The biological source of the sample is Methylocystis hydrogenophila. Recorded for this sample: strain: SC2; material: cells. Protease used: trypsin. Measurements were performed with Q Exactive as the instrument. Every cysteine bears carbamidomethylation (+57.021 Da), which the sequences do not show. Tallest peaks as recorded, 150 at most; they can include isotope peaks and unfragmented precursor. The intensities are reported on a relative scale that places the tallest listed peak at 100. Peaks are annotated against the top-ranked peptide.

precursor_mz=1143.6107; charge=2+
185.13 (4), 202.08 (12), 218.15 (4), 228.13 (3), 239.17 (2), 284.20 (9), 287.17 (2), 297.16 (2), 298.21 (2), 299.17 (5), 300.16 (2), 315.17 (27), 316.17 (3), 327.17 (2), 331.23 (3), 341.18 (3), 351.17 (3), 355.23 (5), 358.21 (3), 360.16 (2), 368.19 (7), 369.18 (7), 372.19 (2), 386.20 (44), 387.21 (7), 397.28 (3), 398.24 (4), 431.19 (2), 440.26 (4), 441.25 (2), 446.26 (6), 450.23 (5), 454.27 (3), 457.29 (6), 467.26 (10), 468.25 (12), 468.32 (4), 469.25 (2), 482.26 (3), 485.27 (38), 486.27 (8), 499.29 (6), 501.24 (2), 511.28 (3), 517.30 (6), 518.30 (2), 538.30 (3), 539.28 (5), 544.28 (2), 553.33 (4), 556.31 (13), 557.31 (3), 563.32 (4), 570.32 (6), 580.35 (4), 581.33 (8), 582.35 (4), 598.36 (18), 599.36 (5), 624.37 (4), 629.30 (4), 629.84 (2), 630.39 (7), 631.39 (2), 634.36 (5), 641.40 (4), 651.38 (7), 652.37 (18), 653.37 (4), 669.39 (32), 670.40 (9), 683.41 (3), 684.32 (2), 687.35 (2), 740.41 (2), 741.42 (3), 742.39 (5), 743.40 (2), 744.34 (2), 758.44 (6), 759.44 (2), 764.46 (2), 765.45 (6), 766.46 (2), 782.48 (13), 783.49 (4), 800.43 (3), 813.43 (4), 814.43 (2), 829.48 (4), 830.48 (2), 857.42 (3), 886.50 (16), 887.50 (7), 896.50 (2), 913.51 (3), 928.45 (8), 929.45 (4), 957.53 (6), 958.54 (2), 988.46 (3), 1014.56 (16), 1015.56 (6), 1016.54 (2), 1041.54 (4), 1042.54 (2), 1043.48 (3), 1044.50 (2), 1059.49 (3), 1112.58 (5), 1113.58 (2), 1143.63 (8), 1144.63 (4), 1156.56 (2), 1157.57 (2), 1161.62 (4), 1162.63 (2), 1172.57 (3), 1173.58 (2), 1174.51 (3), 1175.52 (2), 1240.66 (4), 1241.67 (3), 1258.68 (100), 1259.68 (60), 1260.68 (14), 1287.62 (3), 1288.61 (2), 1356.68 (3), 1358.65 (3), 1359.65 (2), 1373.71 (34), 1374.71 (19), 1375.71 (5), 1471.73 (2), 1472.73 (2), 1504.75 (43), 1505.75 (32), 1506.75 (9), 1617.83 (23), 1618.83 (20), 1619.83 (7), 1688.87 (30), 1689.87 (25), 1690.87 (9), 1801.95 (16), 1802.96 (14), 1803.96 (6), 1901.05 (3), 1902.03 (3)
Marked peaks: y2 +AK 218.15 | y3 +L 331.23 | y4 +D 446.26 | y5 +A 517.30 | y7 +QL 758.44 | y8 +A 829.48 | y9 +G 886.50 | y10 +A 957.53 | y11 +G 1014.56 | y12 +F 1161.62 | y13 +P 1258.68 | y13(2+) 629.84 | y14 +D 1373.71 | y15 +M 1504.75 | y16 +I 1617.83 | y17 +A 1688.87 | y18 +I 1801.95 | b2 +SN 202.08 | b3 +L 315.17 | b4 +A 386.20 | b5 +V 485.27 | b6 +I 598.36 | b7 +A 669.39 | b8 +I 782.48 | b9 +M 913.51 | y5-H2O 499.29 | y7-NH3 741.42 | y13-H2O 1240.66 | y14-NH3 1356.68 | b3-H2O 297.16 | b4-H2O 368.19 | b4-NH3 369.18 | b5-H2O 467.26 | b5-NH3 468.25 | b6-H2O 580.35 | b6-NH3 581.33 | b7-H2O 651.38 | b7-NH3 652.37 | b8-H2O 764.46 | b8-NH3 765.45 | b9-NH3 896.50 | a3 287.17 | a4 358.21 | a7 641.40 | int LA 185.13 | int NL 228.13 | int LAV 284.20 | int IAI 298.21 | int NLA 299.17 | int LAD 300.16 | int AIM 316.17 | int AVIA 355.23 | int IMD 360.16 | int LAVI 397.28 | int NLAV 398.24 | int AIMD 431.19 | int PFGAGA 501.24 | b4 iso1 387.21 | b5-NH3 iso1 469.25 | b5 iso1 486.27 | y5 iso1 518.30 | b6 iso1 599.36 | b7-NH3 iso1 653.37 | b7 iso1 670.40 | y7 iso1 759.44 | b8-NH3 iso1 766.46 | y8 iso1 830.48 | y9 iso1 887.50 | y10 iso1 958.54 | y11 iso1 1015.56 | y12 iso1 1162.63 | y13-H2O iso1 1241.67 | y13 iso1 1259.68 | y13 iso2 1260.68 | y14 iso1 1374.71 | y14 iso2 1375.71 | y15 iso1 1505.75 | y15 iso2 1506.75 | y16 iso1 1618.83 | y16 iso2 1619.83 | y17 iso1 1689.87 | y17 iso2 1690.87 | y18 iso1 1802.96 | y18 iso2 1803.96
Suggested sequence: SNLAVIAIMDPFGAGAQLADLAK 98%
Calculated mass: 2285.2090 Da | Explained intensity: 81% | Measured neutral mass: 2285.207 Da | Stretches of unproven order: S1-N2, Q17-L18, A22-K23